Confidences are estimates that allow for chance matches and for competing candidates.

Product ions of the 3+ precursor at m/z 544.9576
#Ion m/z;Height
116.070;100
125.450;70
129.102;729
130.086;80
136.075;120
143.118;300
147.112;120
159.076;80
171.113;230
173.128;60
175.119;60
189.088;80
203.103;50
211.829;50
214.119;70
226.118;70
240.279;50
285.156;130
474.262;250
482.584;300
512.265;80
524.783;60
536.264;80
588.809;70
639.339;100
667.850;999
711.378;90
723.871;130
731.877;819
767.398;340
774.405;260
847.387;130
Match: VAQGTQTPHRPSTPR
Match confidence: near certain, 99%
Modifications: none | Monoisotopic mass: 1631.8492 Da | Share of listed intensity explained: 55% | Bonds covered: 8 of 14 | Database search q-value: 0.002 | Stretches of unproven order: P8-P14
Matched peaks: 143.118: a2, 159.076: internal GT, 171.113: b2, 175.119: y1, 189.088: internal ST, 474.262: y8^2+, 524.783: y9^2+, 588.809: y10^2+, 639.339: y11^2+, 667.850: y12^2+, 731.877: y13^2+, 767.398: y14^2+

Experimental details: Species of origin: Mus musculus. Conditions of this sample: material: brain. Digested with trypsin. Run on Q Exactive.